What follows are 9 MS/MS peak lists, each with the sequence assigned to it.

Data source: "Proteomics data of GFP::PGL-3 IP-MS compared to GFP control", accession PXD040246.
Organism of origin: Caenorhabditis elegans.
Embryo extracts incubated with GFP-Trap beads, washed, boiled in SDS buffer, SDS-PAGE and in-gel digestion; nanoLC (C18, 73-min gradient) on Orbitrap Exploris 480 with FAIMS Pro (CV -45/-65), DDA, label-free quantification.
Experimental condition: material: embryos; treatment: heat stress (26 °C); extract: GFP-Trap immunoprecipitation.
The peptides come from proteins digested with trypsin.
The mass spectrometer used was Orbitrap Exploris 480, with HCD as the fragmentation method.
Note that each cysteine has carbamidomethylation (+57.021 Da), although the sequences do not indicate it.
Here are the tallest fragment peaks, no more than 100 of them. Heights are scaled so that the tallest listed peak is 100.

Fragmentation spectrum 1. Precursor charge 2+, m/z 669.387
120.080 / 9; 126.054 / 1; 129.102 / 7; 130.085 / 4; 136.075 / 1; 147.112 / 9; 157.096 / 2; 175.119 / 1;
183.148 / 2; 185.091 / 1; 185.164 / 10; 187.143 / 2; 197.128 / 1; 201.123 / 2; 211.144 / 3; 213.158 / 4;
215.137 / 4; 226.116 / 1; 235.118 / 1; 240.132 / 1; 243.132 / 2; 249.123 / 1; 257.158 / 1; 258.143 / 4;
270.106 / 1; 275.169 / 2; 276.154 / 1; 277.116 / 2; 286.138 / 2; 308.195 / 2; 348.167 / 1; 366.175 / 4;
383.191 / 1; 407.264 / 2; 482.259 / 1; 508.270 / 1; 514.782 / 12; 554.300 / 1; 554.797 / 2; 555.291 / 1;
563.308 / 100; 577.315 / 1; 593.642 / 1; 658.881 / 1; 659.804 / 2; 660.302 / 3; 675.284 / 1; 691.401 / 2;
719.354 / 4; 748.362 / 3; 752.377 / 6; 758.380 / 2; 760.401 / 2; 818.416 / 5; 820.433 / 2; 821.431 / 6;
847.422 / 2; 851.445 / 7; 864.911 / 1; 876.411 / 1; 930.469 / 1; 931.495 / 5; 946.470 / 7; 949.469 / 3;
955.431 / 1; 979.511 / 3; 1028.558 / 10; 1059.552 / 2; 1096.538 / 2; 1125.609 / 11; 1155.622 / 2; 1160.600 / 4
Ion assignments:
| m/z | ion |
|---|---|
| 147.112 | y1 |
| 275.169 | y2 |
| 719.354 | y6 |
| 818.416 | y7 |
| 1028.558 | y9 |
| 514.782 | y9++ |
| 1125.609 | y10 |
| 563.308 | y10++ |
| 213.158 | b2 |
| 407.264 | b4 |
| 129.102 | y1-H2O |
| 130.085 | y1-NH3 |
| 257.158 | y2-H2O |
| 258.143 | y2-NH3 |
| 554.300 | y10-H2O++ |
| 554.797 | y10-NH3++ |
| 185.164 | a2 |
| 183.148 | internal-IP-CO |
| 211.144 | internal-IP |
| 308.195 | internal-IPP |
Proposed peptide: VIPPLVSEEVQK [99%]
Formula: C61H104N14O19
Backbone bonds with an ion: 7 of 11
Protein match: Chaperone ric-8 (ric-8, Q9GSX9)
Protein positions: 386-397
Organism: Caenorhabditis elegans

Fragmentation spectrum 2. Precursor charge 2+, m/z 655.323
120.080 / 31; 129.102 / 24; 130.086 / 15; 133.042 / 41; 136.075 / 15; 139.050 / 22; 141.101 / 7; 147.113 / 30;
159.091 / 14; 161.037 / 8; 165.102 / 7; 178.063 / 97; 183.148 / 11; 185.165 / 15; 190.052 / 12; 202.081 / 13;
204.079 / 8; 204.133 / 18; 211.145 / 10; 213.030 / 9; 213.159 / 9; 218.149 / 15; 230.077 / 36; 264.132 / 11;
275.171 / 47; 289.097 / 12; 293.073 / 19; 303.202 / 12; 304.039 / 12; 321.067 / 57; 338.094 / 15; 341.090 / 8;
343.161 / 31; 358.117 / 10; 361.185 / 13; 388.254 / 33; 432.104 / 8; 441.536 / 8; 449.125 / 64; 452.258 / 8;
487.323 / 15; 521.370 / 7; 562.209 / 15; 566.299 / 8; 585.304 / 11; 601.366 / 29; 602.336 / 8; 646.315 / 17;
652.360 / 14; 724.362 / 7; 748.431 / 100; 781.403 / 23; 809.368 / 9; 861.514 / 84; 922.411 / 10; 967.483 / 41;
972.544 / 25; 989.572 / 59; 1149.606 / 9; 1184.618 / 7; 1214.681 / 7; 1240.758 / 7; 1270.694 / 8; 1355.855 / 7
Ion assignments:
| m/z | ion |
|---|---|
| 147.113 | y1 |
| 218.149 | y2 |
| 275.171 | y3 |
| 388.254 | y4 |
| 487.323 | y5 |
| 601.366 | y6 |
| 748.431 | y7 |
| 861.514 | y8 |
| 989.572 | y9 |
| 1149.606 | y10 |
| 321.067 | b2 |
| 449.125 | b3 |
| 562.209 | b4 |
| 129.102 | y1-H2O |
| 130.086 | y1-NH3 |
| 972.544 | y9-NH3 |
| 432.104 | b3-NH3 |
| 133.042 | a1 |
| 293.073 | a2 |
| 646.315 | p-H2O++ |
| 185.165 | internal-VL-CO |
| 213.159 | internal-VL |
| 289.097 | internal-CQ |
| 361.185 | internal-FNV |
| 120.080 | imm F |
Proposed peptide: CCQIFNVLGAK [99%]
Formula: C56H92N16O16S2
Backbone bonds with an ion: 10 of 10
Protein match: Exocyst complex component 6 (sec-15, Q18286)
Protein positions: 311-321
Organism: Caenorhabditis elegans

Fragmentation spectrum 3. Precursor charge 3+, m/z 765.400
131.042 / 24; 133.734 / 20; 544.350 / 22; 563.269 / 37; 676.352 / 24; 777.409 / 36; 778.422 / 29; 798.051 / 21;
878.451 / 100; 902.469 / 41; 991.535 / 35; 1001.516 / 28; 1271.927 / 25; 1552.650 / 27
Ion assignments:
| m/z | ion |
|---|---|
| 563.269 | y5 |
| 676.352 | y6 |
| 777.409 | y7 |
| 878.451 | y8 |
| 991.535 | y9 |
| 902.469 | b9 |
| 1001.516 | b10 |
Proposed peptide: SKDQSATAIVTSNITTISEATR [90%]
Formula: C94H164N28O38
Backbone bonds with an ion: 7 of 21
Protein match: Protein hsr-9 (hsr-9, Q7JKP6)
Protein positions: 854-875
Organism: Caenorhabditis elegans

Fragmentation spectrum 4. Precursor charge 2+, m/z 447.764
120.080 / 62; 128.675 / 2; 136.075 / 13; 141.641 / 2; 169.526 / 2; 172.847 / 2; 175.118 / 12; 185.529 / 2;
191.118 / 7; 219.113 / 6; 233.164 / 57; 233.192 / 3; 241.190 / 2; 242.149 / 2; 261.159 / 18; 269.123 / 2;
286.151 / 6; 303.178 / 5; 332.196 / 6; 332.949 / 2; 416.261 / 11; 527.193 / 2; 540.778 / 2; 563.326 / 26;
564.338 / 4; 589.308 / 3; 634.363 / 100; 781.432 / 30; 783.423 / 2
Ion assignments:
| m/z | ion |
|---|---|
| 175.118 | y1 |
| 303.178 | y2 |
| 416.261 | y3 |
| 563.326 | y4 |
| 634.363 | y5 |
| 781.432 | y6 |
| 261.159 | b2 |
| 332.196 | b3 |
| 286.151 | y2-NH3 |
| 233.164 | a2 |
| 191.118 | internal-FA-CO |
| 219.113 | internal-FA |
| 242.149 | internal-LQ |
| 120.080 | imm F |
Proposed peptide: LFAFLQR [99%]
Formula: C44H67N11O9
Backbone bonds with an ion: 6 of 6
Protein match: La-related protein 1 (larp-1, D5MCN2)
Protein positions: 1109-1115
Organism: Caenorhabditis elegans

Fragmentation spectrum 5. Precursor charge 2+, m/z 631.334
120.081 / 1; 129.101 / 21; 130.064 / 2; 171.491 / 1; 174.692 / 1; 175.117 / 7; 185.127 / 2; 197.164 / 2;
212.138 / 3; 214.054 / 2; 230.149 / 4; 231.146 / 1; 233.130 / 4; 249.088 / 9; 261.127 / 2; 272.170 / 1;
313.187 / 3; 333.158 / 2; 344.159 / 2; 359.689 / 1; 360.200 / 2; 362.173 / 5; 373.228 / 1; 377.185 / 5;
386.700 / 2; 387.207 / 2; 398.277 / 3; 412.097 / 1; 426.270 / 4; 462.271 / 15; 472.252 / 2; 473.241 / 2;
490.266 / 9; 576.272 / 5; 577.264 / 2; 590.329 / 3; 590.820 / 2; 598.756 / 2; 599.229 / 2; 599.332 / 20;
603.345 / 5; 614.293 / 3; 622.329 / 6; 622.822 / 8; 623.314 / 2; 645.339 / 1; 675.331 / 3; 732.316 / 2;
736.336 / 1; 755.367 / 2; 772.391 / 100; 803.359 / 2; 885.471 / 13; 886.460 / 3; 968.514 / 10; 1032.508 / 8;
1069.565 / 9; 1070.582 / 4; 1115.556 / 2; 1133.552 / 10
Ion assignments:
| m/z | ion |
|---|---|
| 175.117 | y1 |
| 360.200 | y3 |
| 576.272 | y5 |
| 675.331 | y6 |
| 772.391 | y7 |
| 386.700 | y7++ |
| 885.471 | y8 |
| 1032.508 | y9 |
| 1133.552 | y10 |
| 230.149 | b2 |
| 377.185 | b3 |
| 490.266 | b4 |
| 387.207 | b7++ |
| 755.367 | y7-NH3 |
| 968.514 | y9-CH4SO |
| 1115.556 | y10-H2O |
| 212.138 | b2-H2O |
| 313.187 | b3-CH4SO |
| 426.270 | b4-CH4SO |
| 472.252 | b4-H2O |
| 473.241 | b4-NH3 |
| 462.271 | a4 |
| 599.332 | p-CH4SO++ |
| 622.329 | p-H2O++ |
| 622.822 | p-NH3++ |
| 233.130 | internal-M[Oxidation]I-CO |
| 249.088 | internal-TM[Oxidation] |
| 261.127 | internal-M[Oxidation]I |
| 344.159 | internal-TM[Oxidation]I-H2O |
| 362.173 | internal-TM[Oxidation]I |
Proposed peptide: KTM[Oxidation]IPVSENAR [99%]
Formula: C52H92N16O18S
Backbone bonds with an ion: 9 of 10
Protein match: Mitotic chromosome and X-chromosome-associated protein mix-1 (mix-1, Q09591)
Protein positions: 580-590
Organism: Caenorhabditis elegans

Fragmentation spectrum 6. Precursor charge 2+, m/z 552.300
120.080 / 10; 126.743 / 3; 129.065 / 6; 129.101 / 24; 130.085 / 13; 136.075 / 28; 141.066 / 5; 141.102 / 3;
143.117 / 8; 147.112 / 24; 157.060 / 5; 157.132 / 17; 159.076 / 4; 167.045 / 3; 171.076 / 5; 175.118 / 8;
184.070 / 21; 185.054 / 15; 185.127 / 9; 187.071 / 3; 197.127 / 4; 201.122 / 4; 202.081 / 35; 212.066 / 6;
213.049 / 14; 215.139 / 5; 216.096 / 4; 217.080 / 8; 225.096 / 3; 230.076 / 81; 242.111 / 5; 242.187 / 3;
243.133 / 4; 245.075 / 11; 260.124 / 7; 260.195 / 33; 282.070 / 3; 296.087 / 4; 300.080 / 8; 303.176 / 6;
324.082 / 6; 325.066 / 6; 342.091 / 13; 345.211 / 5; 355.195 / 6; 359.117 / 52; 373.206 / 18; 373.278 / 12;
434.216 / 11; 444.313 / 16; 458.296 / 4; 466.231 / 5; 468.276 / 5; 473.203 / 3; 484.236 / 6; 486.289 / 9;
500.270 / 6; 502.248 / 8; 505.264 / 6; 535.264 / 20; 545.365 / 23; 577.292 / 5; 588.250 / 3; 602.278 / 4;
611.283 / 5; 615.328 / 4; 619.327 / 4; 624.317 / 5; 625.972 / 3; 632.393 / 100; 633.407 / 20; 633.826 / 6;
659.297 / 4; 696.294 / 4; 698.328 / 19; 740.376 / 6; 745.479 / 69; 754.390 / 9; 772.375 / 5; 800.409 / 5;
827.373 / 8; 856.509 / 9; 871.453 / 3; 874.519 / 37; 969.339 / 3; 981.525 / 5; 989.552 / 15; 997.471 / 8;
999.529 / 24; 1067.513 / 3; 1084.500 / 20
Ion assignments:
| m/z | ion |
|---|---|
| 147.112 | y1 |
| 260.195 | y2 |
| 373.278 | y3 |
| 444.313 | y4 |
| 545.365 | y5 |
| 632.393 | y6 |
| 745.479 | y7 |
| 874.519 | y8 |
| 989.552 | y9 |
| 230.076 | b2 |
| 359.117 | b3 |
| 129.101 | y1-H2O |
| 130.085 | y1-NH3 |
| 242.187 | y2-H2O |
| 856.509 | y8-H2O |
| 212.066 | b2-H2O |
| 213.049 | b2-NH3 |
| 342.091 | b3-NH3 |
| 827.373 | b8-NH3 |
| 202.081 | a2 |
| 157.132 | internal-AI-CO |
| 185.127 | internal-AI |
| 201.122 | internal-LS |
| 215.139 | internal-EL-CO |
| 217.080 | internal-DE-CO |
| 242.111 | internal-STA-H2O |
| 243.133 | internal-EL |
| 245.075 | internal-DE |
| 260.124 | internal-STA |
| 373.206 | internal-LSTA |
Proposed peptide: NDELSTAILK [99%]
Formula: C47H82N12O18
Backbone bonds with an ion: 9 of 9
Protein match: Transitional endoplasmic reticulum ATPase homolog 1 (cdc-48.1, P54811)
Protein positions: 15-24
Organism: Caenorhabditis elegans

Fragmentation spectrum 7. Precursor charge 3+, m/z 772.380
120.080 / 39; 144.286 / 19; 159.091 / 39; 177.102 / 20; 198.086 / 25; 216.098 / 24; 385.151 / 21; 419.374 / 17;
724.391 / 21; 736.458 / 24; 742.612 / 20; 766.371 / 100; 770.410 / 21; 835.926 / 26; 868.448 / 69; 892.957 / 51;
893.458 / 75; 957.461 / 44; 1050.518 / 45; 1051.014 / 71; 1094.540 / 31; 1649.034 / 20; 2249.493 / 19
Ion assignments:
| m/z | ion |
|---|---|
| 724.391 | y6 |
| 868.448 | y8 |
| 770.410 | y14++ |
| 835.926 | y15++ |
| 892.957 | y16++ |
| 957.461 | y17++ |
| 1050.518 | y18++ |
| 216.098 | b2 |
| 198.086 | b2-H2O |
| 385.151 | b3-NH3 |
| 766.371 | p-H2O+++ |
| 120.080 | imm F |
| 159.091 | imm W |
| 893.458 | y16++ 13C |
| 1051.014 | y18++ 13C |
Proposed peptide: QSWENMARPTFVSGSFITTR [90%]
Formula: C102H155N29O31S
Backbone bonds with an ion: 7 of 19
Protein match: Tyramine beta-hydroxylase (tbh-1, Q9XTQ6)
Protein positions: 623-642
Organism: Caenorhabditis elegans

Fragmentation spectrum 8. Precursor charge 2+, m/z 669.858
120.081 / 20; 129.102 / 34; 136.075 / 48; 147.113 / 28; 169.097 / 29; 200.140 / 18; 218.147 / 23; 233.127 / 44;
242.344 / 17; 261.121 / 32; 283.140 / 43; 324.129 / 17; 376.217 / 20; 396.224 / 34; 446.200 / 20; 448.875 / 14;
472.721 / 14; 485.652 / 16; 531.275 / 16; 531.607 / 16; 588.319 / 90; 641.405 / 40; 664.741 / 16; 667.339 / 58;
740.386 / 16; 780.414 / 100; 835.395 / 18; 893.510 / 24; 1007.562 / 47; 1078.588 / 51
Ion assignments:
| m/z | ion |
|---|---|
| 147.113 | y1 |
| 218.147 | y2 |
| 376.217 | y4 |
| 667.339 | y6 |
| 780.414 | y7 |
| 893.510 | y8 |
| 1007.562 | y9 |
| 1078.588 | y10 |
| 588.319 | y11++ |
| 261.121 | b2 |
| 446.200 | b4 |
| 129.102 | y1-H2O |
| 200.140 | y2-H2O |
| 531.275 | y10-NH3++ |
| 233.127 | a2 |
| 169.097 | internal-PA |
| 283.140 | internal-PAN |
| 396.224 | internal-PANI |
| 136.075 | imm Y |
Proposed peptide: YPANIIYQSAAK [99%]
Formula: C62H95N15O18
Backbone bonds with an ion: 9 of 11
Protein match: Microtubule-associated protein homolog maph-1.1 (maph-1.1, P91859)
Protein positions: 121-132
Organism: Caenorhabditis elegans

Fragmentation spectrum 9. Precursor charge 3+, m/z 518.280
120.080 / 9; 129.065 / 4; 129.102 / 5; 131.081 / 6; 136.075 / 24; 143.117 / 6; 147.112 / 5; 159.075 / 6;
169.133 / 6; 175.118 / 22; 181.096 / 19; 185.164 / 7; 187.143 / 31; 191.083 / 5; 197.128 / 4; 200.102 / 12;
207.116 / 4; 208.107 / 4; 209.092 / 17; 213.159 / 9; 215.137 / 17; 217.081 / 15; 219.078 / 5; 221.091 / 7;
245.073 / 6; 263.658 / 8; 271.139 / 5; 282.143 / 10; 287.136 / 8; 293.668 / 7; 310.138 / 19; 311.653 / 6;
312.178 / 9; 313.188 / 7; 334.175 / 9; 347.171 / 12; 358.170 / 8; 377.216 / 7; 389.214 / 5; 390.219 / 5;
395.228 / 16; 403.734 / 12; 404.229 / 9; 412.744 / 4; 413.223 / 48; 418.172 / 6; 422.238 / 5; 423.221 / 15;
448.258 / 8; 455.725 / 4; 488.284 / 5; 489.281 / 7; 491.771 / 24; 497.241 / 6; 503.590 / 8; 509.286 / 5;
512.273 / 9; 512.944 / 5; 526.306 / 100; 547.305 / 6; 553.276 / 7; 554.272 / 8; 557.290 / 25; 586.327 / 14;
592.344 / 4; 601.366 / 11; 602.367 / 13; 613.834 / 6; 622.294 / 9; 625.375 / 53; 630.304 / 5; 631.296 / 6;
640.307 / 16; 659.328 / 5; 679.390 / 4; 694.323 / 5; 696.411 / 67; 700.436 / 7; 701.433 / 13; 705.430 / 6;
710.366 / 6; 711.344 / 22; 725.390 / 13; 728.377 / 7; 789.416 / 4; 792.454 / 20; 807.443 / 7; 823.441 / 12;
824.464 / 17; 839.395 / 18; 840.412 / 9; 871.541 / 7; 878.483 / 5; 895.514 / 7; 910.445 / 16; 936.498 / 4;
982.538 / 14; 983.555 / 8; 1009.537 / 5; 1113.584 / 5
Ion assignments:
| m/z | ion |
|---|---|
| 175.118 | y1 |
| 312.178 | y2 |
| 413.223 | y3 |
| 207.116 | y3++ |
| 526.306 | y4 |
| 263.658 | y4++ |
| 625.375 | y5 |
| 313.188 | y5++ |
| 696.411 | y6 |
| 824.464 | y7 |
| 412.744 | y7++ |
| 895.514 | y8 |
| 448.258 | y8++ |
| 982.538 | y9 |
| 491.771 | y9++ |
| 1113.584 | y10 |
| 557.290 | y10++ |
| 613.834 | y11++ |
| 509.286 | y4-NH3 |
| 679.390 | y6-NH3 |
| 807.443 | y7-NH3 |
| 403.734 | y7-H2O++ |
| 404.229 | y7-NH3++ |
| 878.483 | y8-NH3 |
| 208.107 | b2-H2O |
| 209.092 | b2-NH3 |
| 310.138 | b3-NH3 |
| 422.238 | b4-H2O |
| 423.221 | b4-NH3 |
| 553.276 | b5-H2O |
| 554.272 | b5-NH3 |
| 640.307 | b6-H2O |
| 711.344 | b7-H2O |
| 839.395 | b8-H2O |
| 910.445 | b9-H2O |
| 512.273 | p-H2O+++ |
| 131.081 | internal-SA-CO |
| 159.075 | internal-SA |
| 185.164 | internal-VL-CO |
| 187.143 | internal-TL-CO |
| 191.083 | internal-MS-CO |
| 197.128 | internal-TL-H2O |
| 200.102 | internal-AQ |
| 213.159 | internal-VL |
| 215.137 | internal-TL |
| 219.078 | internal-MS |
| 271.139 | internal-AQA |
| 287.136 | internal-SAQ |
| 358.170 | internal-SAQA |
| 418.172 | internal-MSAQ |
Proposed peptide: QPTLMSAQAVLTHR [99%]
Formula: C66H113N21O20S
Backbone bonds with an ion: 11 of 13
Protein match: RNA polymerase-associated protein LEO1 (leo-1, Q17431)
Protein positions: 270-283
Organism: Caenorhabditis elegans